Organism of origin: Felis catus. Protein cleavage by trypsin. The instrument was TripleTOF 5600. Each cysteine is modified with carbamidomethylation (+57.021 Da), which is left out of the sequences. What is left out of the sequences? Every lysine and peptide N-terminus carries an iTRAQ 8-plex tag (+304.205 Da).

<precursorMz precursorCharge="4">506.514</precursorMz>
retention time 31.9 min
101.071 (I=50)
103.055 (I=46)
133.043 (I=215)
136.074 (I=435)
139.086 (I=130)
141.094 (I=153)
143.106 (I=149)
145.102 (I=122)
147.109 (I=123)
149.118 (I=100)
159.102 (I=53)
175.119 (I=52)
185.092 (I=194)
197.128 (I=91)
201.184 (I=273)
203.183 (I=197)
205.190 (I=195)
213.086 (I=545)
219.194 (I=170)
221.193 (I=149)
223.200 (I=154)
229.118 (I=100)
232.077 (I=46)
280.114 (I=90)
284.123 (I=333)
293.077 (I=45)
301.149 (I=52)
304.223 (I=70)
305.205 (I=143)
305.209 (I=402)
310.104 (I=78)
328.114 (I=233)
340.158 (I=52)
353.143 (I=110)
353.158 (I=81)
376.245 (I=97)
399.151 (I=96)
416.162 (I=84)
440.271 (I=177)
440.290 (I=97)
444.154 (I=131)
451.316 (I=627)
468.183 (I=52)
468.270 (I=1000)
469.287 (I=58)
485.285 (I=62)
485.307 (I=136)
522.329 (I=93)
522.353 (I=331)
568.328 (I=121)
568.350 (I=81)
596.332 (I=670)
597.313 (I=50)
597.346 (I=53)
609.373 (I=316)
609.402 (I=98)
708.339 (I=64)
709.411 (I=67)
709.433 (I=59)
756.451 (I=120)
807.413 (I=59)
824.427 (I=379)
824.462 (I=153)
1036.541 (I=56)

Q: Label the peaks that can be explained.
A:
m/z 451.316: y1 +K
m/z 522.353: y2 +A
m/z 756.451: y4 +FS
m/z 468.270: b1 +Y
m/z 596.332: b2 +Q
m/z 709.411: b3 +I
m/z 1036.541: b6 +DPD
m/z 807.413: b4-NH3
m/z 568.350: a2
m/z 284.123: int PDA
m/z 328.114: int DPD
m/z 399.151: int DPDA
m/z 444.154: int PDAC
m/z 101.071: imm Q
m/z 133.043: imm C(cam)
m/z 136.074: imm Y
m/z 305.209: intact tag

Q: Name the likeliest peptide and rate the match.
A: YQIDPDACFSAK
Confidence in the match: confident, 99%

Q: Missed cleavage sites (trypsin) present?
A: The peptide contains none.

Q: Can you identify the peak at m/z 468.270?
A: m/z 468.270, ion b1, the first residue (Y), charge 1+.